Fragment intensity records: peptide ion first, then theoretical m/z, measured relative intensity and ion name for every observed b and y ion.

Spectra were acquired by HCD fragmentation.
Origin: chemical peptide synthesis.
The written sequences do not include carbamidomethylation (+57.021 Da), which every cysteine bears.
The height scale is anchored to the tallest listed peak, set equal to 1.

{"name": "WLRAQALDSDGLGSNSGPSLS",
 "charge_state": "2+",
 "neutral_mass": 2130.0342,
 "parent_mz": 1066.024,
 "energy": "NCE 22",
 "ms2": [[403.219, 0.365, "y4"], [456.272, 0.051, "b3"], [460.240, 0.214, "y5"], [547.272, 0.159, "y6"], [655.367, 0.170, "b5"], [661.315, 0.154, "y7"], [726.405, 0.062, "b6"], [748.347, 0.067, "y8"], [805.369, 0.341, "y9"], [839.489, 0.196, "b7"], [916.443, 0.068, "y19(2+)"], [954.516, 0.254, "b8"], [956.961, 0.384, "b19(2+)"], [975.474, 0.256, "y11"], [1013.503, 1.000, "b20(2+)"], [1156.575, 0.217, "b10"], [1177.533, 0.152, "y13"], [1326.680, 0.313, "b12"], [1383.702, 0.072, "b13"], [1671.808, 0.078, "b16"]]}

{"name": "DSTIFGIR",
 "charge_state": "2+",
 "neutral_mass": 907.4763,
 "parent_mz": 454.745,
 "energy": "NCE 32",
 "ms2": [[175.119, 0.105, "y1"], [203.066, 0.053, "b2"], [246.650, 0.011, "y4(2+)"], [288.203, 0.021, "y2"], [303.192, 0.016, "y5(2+)"], [304.114, 0.041, "b3"], [345.224, 0.253, "y3"], [417.198, 0.005, "b4"], [492.293, 1.000, "y4"], [605.377, 0.350, "y5"], [706.425, 0.205, "y6"], [793.457, 0.006, "y7"]]}

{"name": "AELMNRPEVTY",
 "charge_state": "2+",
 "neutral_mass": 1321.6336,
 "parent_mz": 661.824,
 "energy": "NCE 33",
 "ms2": [[182.081, 1.000, "y1"], [201.087, 0.905, "b2"], [283.129, 0.684, "y2"], [314.171, 0.306, "b3"], [571.287, 0.053, "b10(2+)"], [608.293, 0.097, "y5"], [715.356, 0.201, "b6"], [764.394, 0.129, "y6"], [878.437, 0.671, "y7"], [941.451, 0.821, "b8"], [1009.477, 0.724, "y8"], [1040.519, 0.442, "b9"], [1122.561, 0.623, "y9"], [1141.567, 0.193, "b10"]]}

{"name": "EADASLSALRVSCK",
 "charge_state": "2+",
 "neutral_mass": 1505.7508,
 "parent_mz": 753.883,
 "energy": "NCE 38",
 "ms2": [[147.113, 0.091, "y1"], [201.087, 0.089, "b2"], [307.143, 0.148, "y2"], [316.114, 0.276, "b3"], [387.151, 0.045, "b4"], [394.175, 0.135, "y3"], [460.753, 0.049, "y8(2+)"], [474.183, 0.050, "b5"], [493.244, 0.082, "y4"], [517.295, 0.043, "y9(2+)"], [560.811, 0.054, "y10(2+)"], [596.329, 0.062, "y11(2+)"], [649.345, 0.144, "y5"], [653.843, 0.041, "y12(2+)"], [689.361, 0.020, "y13(2+)"], [762.429, 0.172, "y6"], [833.466, 0.351, "y7"], [920.498, 1.000, "y8"], [1014.521, 0.056, "b10"], [1033.582, 0.435, "y9"], [1113.590, 0.010, "b11"], [1120.614, 0.522, "y10"], [1191.651, 0.160, "y11"], [1200.622, 0.028, "b12"], [1306.678, 0.136, "y12"], [1360.653, 0.014, "b13"], [1377.715, 0.011, "y13"]]}

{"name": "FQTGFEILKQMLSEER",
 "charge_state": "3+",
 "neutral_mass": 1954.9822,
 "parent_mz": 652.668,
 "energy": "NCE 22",
 "ms2": [[175.119, 0.004, "y1"], [276.134, 0.285, "b2"], [304.162, 0.004, "y2"], [377.182, 0.040, "b3"], [510.761, 0.020, "y8(2+)"], [520.236, 0.053, "y4"], [567.303, 0.014, "y9(2+)"], [596.822, 0.023, "b10(2+)"], [623.845, 0.008, "y10(2+)"], [633.320, 0.061, "y5"], [662.342, 0.023, "b11(2+)"], [688.366, 0.023, "y11(2+)"], [718.884, 0.007, "b12(2+)"], [761.900, 0.033, "y12(2+)"], [762.400, 0.025, "b13(2+)"], [764.361, 0.018, "y6"], [790.411, 0.166, "y13(2+)"], [840.935, 1.000, "y14(2+)"], [892.419, 0.023, "y7"], [904.964, 0.034, "y15(2+)"], [936.483, 0.017, "b8"]]}

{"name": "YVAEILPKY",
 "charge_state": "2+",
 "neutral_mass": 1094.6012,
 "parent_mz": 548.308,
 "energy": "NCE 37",
 "ms2": [[182.081, 0.040, "y1"], [263.139, 0.261, "b2"], [310.176, 0.243, "y2"], [334.176, 0.061, "b3"], [407.229, 1.000, "y3"], [463.219, 0.035, "b4"], [520.313, 0.144, "y4"], [576.303, 0.009, "b5"], [633.397, 0.045, "y5"], [762.440, 0.027, "y6"], [833.477, 0.148, "y7"], [932.545, 0.023, "y8"]]}

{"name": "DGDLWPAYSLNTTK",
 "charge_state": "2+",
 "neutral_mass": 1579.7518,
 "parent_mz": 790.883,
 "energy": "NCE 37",
 "ms2": [[147.113, 0.050, "y1"], [173.056, 0.138, "b2"], [288.083, 1.000, "b3"], [349.208, 0.071, "y3"], [463.251, 0.183, "y4"], [576.335, 0.048, "y5"], [587.246, 0.149, "b5"], [663.367, 0.145, "y6"], [826.430, 0.103, "y7"], [897.468, 0.096, "y8"], [994.520, 0.623, "y9"], [1180.600, 0.082, "y10"]]}

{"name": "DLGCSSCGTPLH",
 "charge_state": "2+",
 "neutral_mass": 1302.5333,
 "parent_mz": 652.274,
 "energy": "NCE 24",
 "ms2": [[156.077, 0.807, "y1"], [229.118, 0.500, "b2"], [286.140, 0.244, "b3"], [366.214, 0.929, "y3"], [446.170, 0.217, "b4"], [467.261, 0.117, "y4"], [509.708, 0.171, "y9(2+)"], [524.283, 0.315, "y5"], [533.202, 0.102, "b5"], [538.218, 0.639, "y10(2+)"], [594.760, 0.125, "y11(2+)"], [684.313, 0.355, "y6"], [771.345, 0.449, "y7"], [858.377, 1.000, "y8"], [938.334, 0.131, "b9"], [1018.408, 0.226, "y9"], [1075.430, 0.805, "y10"]]}

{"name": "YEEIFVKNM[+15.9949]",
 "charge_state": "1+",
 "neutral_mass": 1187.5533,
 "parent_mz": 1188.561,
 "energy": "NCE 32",
 "ms2": [[166.053, 0.025, "y1"], [280.096, 0.344, "y2"], [293.113, 0.439, "b2"], [408.191, 0.842, "y3"], [422.156, 1.000, "b3"], [507.260, 0.534, "y4"], [535.240, 0.465, "b4"], [654.328, 0.385, "y5"], [682.308, 0.323, "b5"], [767.412, 0.045, "y6"], [781.377, 0.170, "b6"], [896.455, 0.043, "y7"], [909.472, 0.029, "b7"], [1023.515, 0.163, "b8"]]}

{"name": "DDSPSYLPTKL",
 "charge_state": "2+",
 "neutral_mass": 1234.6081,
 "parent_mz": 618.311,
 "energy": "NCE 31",
 "ms2": [[132.102, 0.023, "y1"], [231.061, 0.551, "b2"], [260.197, 0.259, "y2"], [318.093, 0.130, "b3"], [361.245, 0.073, "y3"], [415.146, 0.016, "b4"], [458.297, 1.000, "y4"], [459.768, 0.583, "y8(2+)"], [502.178, 0.016, "b5"], [503.284, 0.080, "y9(2+)"], [571.381, 0.227, "y5"], [665.241, 0.022, "b6"], [734.445, 0.126, "y6"], [778.325, 0.045, "b7"], [821.477, 0.230, "y7"], [918.529, 0.478, "y8"], [976.426, 0.005, "b9"], [1005.562, 0.093, "y9"]]}

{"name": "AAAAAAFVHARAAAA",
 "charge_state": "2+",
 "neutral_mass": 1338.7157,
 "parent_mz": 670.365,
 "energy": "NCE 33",
 "ms2": [[143.081, 0.303, "b2"], [161.092, 0.096, "y2"], [214.119, 0.875, "b3"], [285.156, 0.760, "b4"], [334.185, 0.087, "y7(2+)"], [356.193, 0.607, "b5"], [383.720, 0.058, "y8(2+)"], [427.230, 0.311, "b6"], [457.254, 0.131, "y9(2+)"], [459.267, 0.154, "y5"], [492.772, 0.146, "y10(2+)"], [519.286, 0.226, "b11(2+)"], [528.291, 0.165, "y11(2+)"], [530.305, 0.342, "y6"], [554.804, 0.240, "b12(2+)"], [563.809, 0.235, "y12(2+)"], [574.298, 0.139, "b7"], [590.323, 0.303, "b13(2+)"], [599.328, 0.323, "y13(2+)"], [625.841, 0.182, "b14(2+)"], [634.847, 0.107, "y14(2+)"], [667.363, 0.888, "y7"], [673.367, 0.057, "b8"], [766.432, 0.632, "y8"], [810.426, 0.059, "b9"], [881.463, 0.045, "b10"], [913.500, 1.000, "y9"], [984.537, 0.853, "y10"], [1055.574, 0.754, "y11"], [1126.612, 0.262, "y12"], [1197.649, 0.081, "y13"]]}

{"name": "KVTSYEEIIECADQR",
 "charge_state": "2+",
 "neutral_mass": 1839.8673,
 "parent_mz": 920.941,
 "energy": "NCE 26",
 "ms2": [[175.119, 0.082, "y1"], [228.171, 0.129, "b2"], [303.178, 1.000, "y2"], [329.218, 0.111, "b3"], [416.250, 0.085, "b4"], [418.204, 0.069, "y3"], [489.242, 0.092, "y4"], [579.314, 0.186, "b5"], [649.272, 0.287, "y5"], [708.356, 0.178, "b6"], [778.315, 0.547, "y6"], [807.359, 0.060, "y13(2+)"], [837.399, 0.200, "b7"], [856.893, 0.026, "y14(2+)"], [891.399, 0.663, "y7"], [950.483, 0.392, "b8"], [1004.483, 0.357, "y8"], [1063.567, 0.266, "b9"], [1133.526, 0.332, "y9"], [1192.610, 0.153, "b10"], [1262.568, 0.357, "y10"], [1425.631, 0.160, "y11"], [1512.663, 0.160, "y12"], [1538.704, 0.281, "b13"], [1613.711, 0.233, "y13"], [1712.780, 0.044, "y14"]]}

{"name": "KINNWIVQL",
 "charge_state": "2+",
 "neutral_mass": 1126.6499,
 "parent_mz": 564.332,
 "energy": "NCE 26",
 "ms2": [[132.102, 0.124, "y1"], [260.160, 0.395, "y2"], [328.679, 0.105, "b5(2+)"], [356.229, 0.020, "b3"], [359.229, 0.124, "y3"], [385.221, 0.173, "b6(2+)"], [434.756, 0.106, "b7(2+)"], [470.272, 0.041, "b4"], [472.313, 0.014, "y4"], [498.785, 0.025, "b8(2+)"], [656.352, 0.301, "b5"], [658.392, 0.015, "y5"], [769.436, 0.836, "b6"], [868.504, 1.000, "b7"], [996.562, 0.228, "b8"]]}